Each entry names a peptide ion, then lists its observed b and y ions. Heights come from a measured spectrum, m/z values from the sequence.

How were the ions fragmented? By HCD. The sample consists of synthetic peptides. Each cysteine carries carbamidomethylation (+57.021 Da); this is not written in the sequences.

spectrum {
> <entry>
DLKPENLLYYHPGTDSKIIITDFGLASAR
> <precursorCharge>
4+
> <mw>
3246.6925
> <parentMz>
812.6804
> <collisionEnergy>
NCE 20
m/z	rel_int	label
813.429	1000	y22^3
964.503	34	y26^3
937.474	19	y9
931.505	16	y18^2
733.388	14	b19^3
693.856	14	b11^2
843.107	14	b22^3
721.399	12	y7
574.331	12	y6
1050.558	12	y10
836.426	11	y8
771.083	11	b20^3
986.494	7	b17^2
1163.642	6	y11
1043.036	5	b18^2
878.931	4	b15^2
892.130	4	b23^3
810.436	4	b7
621.339	4	y18^3
1099.578	4	b19^2
517.309	4	y5
695.693	4	b18^3
1249.646	3	b10
1001.522	3	b27^3
404.225	3	y4
972.511	3	b26^3
854.467	3	y16^2
333.188	3	y3
175.119	3	y1
357.213	3	b3
948.832	3	b25^3
667.025	3	y19^3
851.123	3	y23^3
1163.097	2	y21^2
775.734	2	y21^3
229.118	2	b2
}

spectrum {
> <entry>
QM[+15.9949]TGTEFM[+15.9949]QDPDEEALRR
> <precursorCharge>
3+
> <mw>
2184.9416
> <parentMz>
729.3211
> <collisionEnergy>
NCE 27
m/z	rel_int	label
493.257	1000	y8^2
955.931	659	y16^2
761.851	638	y12^2
905.407	460	y15^2
826.373	418	y13^2
688.317	260	y11^2
876.896	248	y14^2
614.799	206	y10^2
985.506	167	y8
550.770	158	y9^2
276.101	155	b2
387.217	137	y6^2
175.119	135	y1
377.149	55	b3
}

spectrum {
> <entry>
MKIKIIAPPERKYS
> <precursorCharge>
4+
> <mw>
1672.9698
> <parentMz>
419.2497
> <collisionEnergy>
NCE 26
m/z	rel_int	label
438.732	1000	y7^2
514.984	688	y13^3
474.251	602	y8^2
530.793	296	y9^2
106.050	253	y1
472.285	222	y12^3
587.335	202	y10^2
779.405	174	y6
876.457	92	y7
307.707	85	b5^2
501.322	77	b4
277.158	74	y4^2
614.406	71	b5
651.382	71	y11^2
390.206	67	y6^2
373.227	67	b3
260.143	64	b2
434.591	55	y11^3
364.249	51	b6^2
391.892	46	y10^3
354.198	42	y9^3
707.924	36	y12^2
399.767	33	b7^2
292.824	30	y7^3
947.495	24	y8
269.113	19	y2
}

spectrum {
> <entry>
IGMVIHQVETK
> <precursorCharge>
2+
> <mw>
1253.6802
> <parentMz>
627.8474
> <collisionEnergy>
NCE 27
m/z	rel_int	label
571.305	1000	y10^2
741.389	875	y6
854.473	804	y7
248.160	571	y2
1007.534	522	b9
401.222	444	b4
542.795	385	y9^2
302.153	353	b3
953.541	302	y8
604.330	230	y5
477.274	219	y8^2
651.365	209	b6
1141.603	196	y10
147.113	155	y1
427.740	142	y7^2
377.203	117	y3
476.271	114	y4
878.492	106	b8
779.423	100	b7
171.113	95	b2
1108.582	54	b10
514.306	51	b5
1084.582	46	y9
371.198	36	y6^2
504.271	28	b9^2
}

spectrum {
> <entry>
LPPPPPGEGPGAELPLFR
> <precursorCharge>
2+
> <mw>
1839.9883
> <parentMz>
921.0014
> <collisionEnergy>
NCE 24
m/z	rel_int	label
815.933	1000	y16^2
718.880	99	y14^2
767.407	55	y15^2
211.144	36	b2
1533.806	24	y15
1436.753	17	y14
308.197	16	b3
405.250	12	b4
1056.584	9	y10
1339.700	6	y13
532.324	6	y4
645.408	5	y5
1630.859	5	y16
670.354	4	y13^2
502.302	4	b5
175.119	4	y1
999.562	3	y9
785.419	2	b8
322.187	1	y2
}

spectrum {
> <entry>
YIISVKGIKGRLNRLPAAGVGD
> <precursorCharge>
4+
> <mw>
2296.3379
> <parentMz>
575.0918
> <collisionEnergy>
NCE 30
m/z	rel_int	label
674.404	1000	y20^3
191.066	301	y2
134.045	257	y1
636.709	214	y19^3
703.100	213	b20^3
277.155	194	b2
670.077	181	b19^3
722.107	144	b21^3
712.099	139	y21^3
797.463	96	y16^2
607.699	45	y18^3
861.510	43	y17^2
574.676	43	y17^3
1004.613	41	b19^2
954.560	28	y19^2
911.044	18	y18^2
651.070	16	b18^3
648.363	15	y13^2
390.239	12	b3
290.135	11	y3
704.434	11	b6
768.952	9	y15^2
699.367	8	y8
477.271	6	b4
627.391	5	b17^3
530.332	5	b10^2
586.283	5	y7
531.978	4	y16^3
576.339	4	b5
418.193	3	y5
347.156	3	y4
619.852	2	y12^2
}

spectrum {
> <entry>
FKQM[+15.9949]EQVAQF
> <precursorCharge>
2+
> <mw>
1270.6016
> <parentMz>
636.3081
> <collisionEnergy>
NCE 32
m/z	rel_int	label
808.366	1000	b6
978.471	946	b8
907.434	773	b7
166.086	771	y1
294.145	627	y2
404.687	397	b6^2
276.171	302	b2
454.221	286	b7^2
680.307	268	b5
404.229	174	b3
365.182	173	y3
1106.530	166	b9
551.265	141	b4
489.739	105	b8^2
340.657	100	b5^2
}

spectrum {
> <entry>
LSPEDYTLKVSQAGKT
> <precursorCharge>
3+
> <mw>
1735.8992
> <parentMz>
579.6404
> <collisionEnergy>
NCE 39
m/z	rel_int	label
120.066	1000	y1
201.123	817	b2
591.310	480	y6
690.378	395	y7
248.160	347	y2
818.473	285	y8
376.219	275	y4
305.182	266	y3
931.557	172	y9
720.372	167	y13^2
1032.605	133	y10
504.278	90	y5
1195.668	71	y11
409.740	60	y8^2
516.806	56	y10^2
768.899	56	y14^2
1310.695	51	y12
}

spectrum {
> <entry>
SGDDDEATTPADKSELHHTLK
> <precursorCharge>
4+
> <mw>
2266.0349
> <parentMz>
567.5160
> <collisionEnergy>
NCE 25
m/z	rel_int	label
688.370	1000	y12^2
459.249	376	y12^3
738.894	212	y13^2
789.418	203	y14^2
708.334	179	y19^3
145.061	176	b2
824.936	174	y15^2
727.342	122	y20^3
260.088	119	b3
669.992	116	y18^3
550.293	98	y15^3
492.932	96	y13^3
631.650	83	y17^3
375.115	74	b4
619.184	65	b6
690.221	65	b7
490.142	62	b5
604.325	55	y10^2
147.113	49	y1
639.844	47	y11^2
593.307	45	y16^3
526.614	39	y14^3
889.458	37	y16^2
546.812	35	y9^2
791.269	34	b8
374.727	33	y6^2
498.303	27	y4
964.521	19	y8
946.971	18	y17^2
361.245	14	y3
318.185	13	y5^2
482.764	11	y8^2
260.197	11	y2
}

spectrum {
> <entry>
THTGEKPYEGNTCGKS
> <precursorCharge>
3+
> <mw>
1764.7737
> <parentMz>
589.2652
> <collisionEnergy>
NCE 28
m/z	rel_int	label
239.114	1000	b2
764.341	991	y14^2
713.817	227	y13^2
1112.468	211	y10
556.737	186	y10^2
723.309	176	y7
340.162	130	b3
852.352	110	y8
766.825	96	b14^2
620.785	76	y11^2
291.166	73	y3
526.226	70	b5
654.321	66	b6
1015.415	61	y9
738.315	58	b13^2
658.299	57	b12^2
451.197	48	y4
522.243	47	b9^2
234.145	46	y2
457.722	44	b8^2
607.775	40	b11^2
376.190	38	b7^2
666.288	33	y6
552.245	32	y5
508.211	31	y9^2
830.873	21	b15^2
685.306	20	y12^2
397.183	15	b4
1043.479	12	b9
}